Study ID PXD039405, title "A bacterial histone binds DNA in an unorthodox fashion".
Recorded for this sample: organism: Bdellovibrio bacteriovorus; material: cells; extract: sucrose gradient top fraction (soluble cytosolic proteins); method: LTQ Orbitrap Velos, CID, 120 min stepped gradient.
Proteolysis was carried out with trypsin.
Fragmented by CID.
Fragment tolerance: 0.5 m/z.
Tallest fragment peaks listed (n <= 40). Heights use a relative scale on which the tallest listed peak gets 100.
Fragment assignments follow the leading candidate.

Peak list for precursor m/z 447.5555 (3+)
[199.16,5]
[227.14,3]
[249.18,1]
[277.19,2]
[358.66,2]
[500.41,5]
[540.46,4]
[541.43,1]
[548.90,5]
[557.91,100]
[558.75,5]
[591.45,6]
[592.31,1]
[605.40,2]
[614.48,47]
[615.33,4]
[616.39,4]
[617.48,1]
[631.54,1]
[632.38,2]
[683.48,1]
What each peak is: 199.16 -> a2; 227.14 -> b2; 500.41 -> y8(2+); 548.90 -> y9-H2O(2+); 557.91 -> y9(2+); 614.48 -> y10(2+); 632.38 -> y5
Match: ILDDDHWGLEK 0.90
Formula: C60H89N15O20
Monoisotopic mass: 1339.6408 Da
Precursor mass error: +2.9 ppm
Cleavages seen: 4 of 10
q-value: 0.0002
Species: Bdellovibrio bacteriovorus
Residues the ladder does not order: D4-H6, W7-K11